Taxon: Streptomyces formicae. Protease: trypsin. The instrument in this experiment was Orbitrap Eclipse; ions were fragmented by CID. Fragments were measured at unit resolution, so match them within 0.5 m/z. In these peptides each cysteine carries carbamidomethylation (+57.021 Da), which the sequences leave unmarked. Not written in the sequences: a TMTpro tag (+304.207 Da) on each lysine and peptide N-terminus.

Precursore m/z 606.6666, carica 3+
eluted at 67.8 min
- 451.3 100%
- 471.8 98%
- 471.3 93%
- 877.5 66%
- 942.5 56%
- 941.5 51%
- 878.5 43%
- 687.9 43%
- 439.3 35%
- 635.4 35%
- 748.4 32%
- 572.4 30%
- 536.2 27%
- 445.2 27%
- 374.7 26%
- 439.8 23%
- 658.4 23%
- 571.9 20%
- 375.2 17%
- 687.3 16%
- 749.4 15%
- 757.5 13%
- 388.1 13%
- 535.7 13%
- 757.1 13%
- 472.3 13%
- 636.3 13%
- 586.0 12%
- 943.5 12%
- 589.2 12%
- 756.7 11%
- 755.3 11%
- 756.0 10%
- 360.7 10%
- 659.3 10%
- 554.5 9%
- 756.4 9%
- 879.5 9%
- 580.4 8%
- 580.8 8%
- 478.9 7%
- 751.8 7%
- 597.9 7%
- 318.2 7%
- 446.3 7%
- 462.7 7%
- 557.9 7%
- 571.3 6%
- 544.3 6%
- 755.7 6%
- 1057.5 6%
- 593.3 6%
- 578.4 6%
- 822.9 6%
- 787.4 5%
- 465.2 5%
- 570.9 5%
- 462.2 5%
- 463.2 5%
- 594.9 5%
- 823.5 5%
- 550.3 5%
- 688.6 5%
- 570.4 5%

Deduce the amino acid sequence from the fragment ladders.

The precursor m/z of 606.6666 at charge 3+ translates to a neutral mass of 1816.978 Da.

Series: y; read from: C-terminus; start: water plus a proton (19.018):
y 388.1: +369.1 = a gap (residues unknown)
y 445.2: +57.1 = G
y 544.3: +99.1 = V
y 658.4: +114.1 = N
y 757.5: +99.1 = V
y 941.5: +184.0 = a gap that could be A + L/I, or P + S
Subtracting the last y ion from MH+: 876.5 = a gap (residues unknown)

Reading from the N-terminal end, the b series starts at a proton (1.007):
b1 465.2: +464.2 = C(+57.02) with the terminal +304.21
b2 578.4: +113.2 = L/I
b3 635.4: +57.0 = G
b4 748.4: +113.0 = L/I
b5 877.5: +129.1 = E

Partial sequence: CLGLE[184.0]VNVG[369.1]. L stands for leucine or isoleucine, which have the same mass.

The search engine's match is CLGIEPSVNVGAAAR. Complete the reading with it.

184.0 = PS (calculated 184.085)
369.1 = AAAR (calculated 369.212)
The whole peptide comes to 1816.979 Da, against 1816.978 measured.

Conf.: 99%
Annotated peaks: 471.8 -> y10^2; 877.5 -> b5; 941.5 -> y10; 878.5 -> b5+i; 439.3 -> b5^2; 635.4 -> b3; 748.4 -> b4; 536.2 -> y11^2; 445.2 -> y5; 658.4 -> y7; 571.9 -> b8-H2O^2; 687.3 -> b10^2; 749.4 -> b4+i; 757.5 -> y8; 388.1 -> y4; 636.3 -> b3+i; 659.3 -> y7+i; 580.8 -> b8^2; 446.3 -> y5+i; 544.3 -> y6; 578.4 -> b2; 465.2 -> b1; 462.2 -> y10-H2O^2; 550.3 -> a2